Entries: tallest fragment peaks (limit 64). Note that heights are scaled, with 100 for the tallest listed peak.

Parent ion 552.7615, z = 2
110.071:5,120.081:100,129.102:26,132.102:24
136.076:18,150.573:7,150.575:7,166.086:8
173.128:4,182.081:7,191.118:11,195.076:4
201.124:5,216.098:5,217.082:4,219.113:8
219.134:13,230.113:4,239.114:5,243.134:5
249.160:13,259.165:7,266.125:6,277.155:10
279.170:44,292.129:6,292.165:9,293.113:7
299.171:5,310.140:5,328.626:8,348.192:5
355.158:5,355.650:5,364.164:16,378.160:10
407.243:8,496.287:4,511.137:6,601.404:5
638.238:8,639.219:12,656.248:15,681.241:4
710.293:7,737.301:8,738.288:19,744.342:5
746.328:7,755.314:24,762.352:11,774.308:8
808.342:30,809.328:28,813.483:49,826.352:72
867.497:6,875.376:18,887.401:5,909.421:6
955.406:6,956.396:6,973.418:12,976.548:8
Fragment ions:
F immonium 120.081
b7 826.352
y2 279.170
b7-H2O 808.342
b7-NH3 809.328
y1 132.102
b6 755.314
b6-NH3 738.288
b5 656.248
b8 973.418
b5-NH3 639.219
b7-CH4SO 762.352
int. AF-CO 191.118
b6++ 378.160
b6-H2O 737.301
b5-H2O 638.238
int. AF 219.113
b5++ 328.626
b8-NH3 956.396
b8-H2O 955.406
b8-CH4SO 909.421
b2 266.125
H immonium 110.071
Sequence: QHQM[Oxidation]DVAFL, 99%
Modifications: oxidation on M4 | Theoretical neutral mass: 1103.5070 Da | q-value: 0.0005 | Stretches of unproven order: Q1-H2, Q3-D5

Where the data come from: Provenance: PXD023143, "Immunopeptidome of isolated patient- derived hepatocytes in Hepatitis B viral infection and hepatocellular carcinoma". organism=Homo sapiens. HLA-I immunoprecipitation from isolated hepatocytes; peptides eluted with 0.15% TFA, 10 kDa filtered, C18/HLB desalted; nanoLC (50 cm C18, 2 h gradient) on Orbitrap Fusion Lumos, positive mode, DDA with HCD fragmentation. Sample details: extract: HLA-I bound peptides (immunoprecipitation). No enzymatic digestion preceded the measurement of these peptides. Instrument: Orbitrap Fusion Lumos (fragmentation by HCD).